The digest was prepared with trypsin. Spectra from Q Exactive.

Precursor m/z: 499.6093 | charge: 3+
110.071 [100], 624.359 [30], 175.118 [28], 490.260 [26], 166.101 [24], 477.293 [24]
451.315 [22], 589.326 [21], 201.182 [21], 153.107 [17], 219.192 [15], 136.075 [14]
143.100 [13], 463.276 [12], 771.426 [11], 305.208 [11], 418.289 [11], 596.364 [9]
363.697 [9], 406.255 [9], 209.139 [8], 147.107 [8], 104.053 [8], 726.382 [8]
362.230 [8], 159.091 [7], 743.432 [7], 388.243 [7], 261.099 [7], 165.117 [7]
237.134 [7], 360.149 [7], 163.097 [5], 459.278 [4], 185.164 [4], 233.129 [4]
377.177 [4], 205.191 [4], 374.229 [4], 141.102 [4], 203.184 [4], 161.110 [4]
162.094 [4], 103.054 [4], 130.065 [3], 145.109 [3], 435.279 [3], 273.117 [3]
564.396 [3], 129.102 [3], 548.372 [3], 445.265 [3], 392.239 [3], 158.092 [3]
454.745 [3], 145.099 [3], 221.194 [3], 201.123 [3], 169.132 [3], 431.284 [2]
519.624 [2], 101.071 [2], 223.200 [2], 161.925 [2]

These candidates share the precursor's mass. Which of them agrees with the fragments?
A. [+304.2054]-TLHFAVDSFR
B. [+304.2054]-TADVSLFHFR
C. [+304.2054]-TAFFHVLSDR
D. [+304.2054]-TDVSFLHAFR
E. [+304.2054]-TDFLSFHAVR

C = [+304.2054]-TAFFHVLSDR. Count of matched b and y ions: 2 for A, 3 for B, 11 for C, 2 for D and 2 for E.

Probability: 0.99
Peaks accounted for: 175.118: y1 | 377.177: y3 | 490.260: y4 | 589.326: y5 | 726.382: y6 | 363.697: y6++ | 406.255: b1 | 477.293: b2 | 624.359: b3 | 771.426: b4 | 454.745: b5++ | 158.092: y1-NH3 | 273.117: y2-NH3 | 360.149: y3-NH3 | 459.278: b2-H2O | 596.364: a3 | 743.432: a4 | 201.123: internal LS | 209.139: internal HV-CO | 237.134: internal HV | 110.071: immonium H | 305.208: tag ion